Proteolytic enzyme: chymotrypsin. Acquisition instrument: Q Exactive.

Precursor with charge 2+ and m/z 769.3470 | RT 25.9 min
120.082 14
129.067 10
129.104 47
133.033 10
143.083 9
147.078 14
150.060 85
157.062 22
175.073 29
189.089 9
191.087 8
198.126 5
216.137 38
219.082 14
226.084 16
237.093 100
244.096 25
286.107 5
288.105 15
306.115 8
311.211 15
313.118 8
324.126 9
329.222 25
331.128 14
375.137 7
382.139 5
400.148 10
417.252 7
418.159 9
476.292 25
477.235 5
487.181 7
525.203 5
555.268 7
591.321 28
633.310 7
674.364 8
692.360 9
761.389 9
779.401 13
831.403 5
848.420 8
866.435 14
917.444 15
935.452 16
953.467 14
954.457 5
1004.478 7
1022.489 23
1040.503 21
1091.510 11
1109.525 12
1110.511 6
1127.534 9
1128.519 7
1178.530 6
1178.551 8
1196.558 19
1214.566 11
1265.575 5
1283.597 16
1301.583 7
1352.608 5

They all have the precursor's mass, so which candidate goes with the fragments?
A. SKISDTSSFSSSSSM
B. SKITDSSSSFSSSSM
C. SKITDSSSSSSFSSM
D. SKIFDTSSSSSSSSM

Option D. How many b and y ions match? 11 for A, 9 for B, 7 for C and 14 for D.

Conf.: almost certain
Assigned peaks:
m/z 237.093: y2
m/z 150.060: y1
m/z 216.137: b2
m/z 175.073: int(SS)
m/z 591.321: b5
m/z 476.292: b4
m/z 329.222: b3
m/z 1022.489: b10-H2O
m/z 157.062: int(SS-H2O)
m/z 1040.503: b10
m/z 1196.558: b12-H2O
m/z 935.452: b9-H2O
m/z 1283.597: b13-H2O
m/z 311.211: b3-H2O
m/z 866.435: b8
m/z 219.082: y2-H2O
m/z 147.078: int(SS-CO)
m/z 953.467: b9
m/z 120.082: Imm-F
m/z 779.401: b7
m/z 1109.525: b11-H2O
m/z 1214.566: b12
m/z 324.126: y3
m/z 1127.534: b11
m/z 189.089: int(TS)
m/z 761.389: b7-H2O
m/z 306.115: y3-H2O
m/z 848.420: b8-H2O
m/z 674.364: b6-H2O
m/z 555.268: b11-H2O(2+)
m/z 1110.511: b11-NH3
m/z 477.235: b9(2+)
m/z 198.126: b2-H2O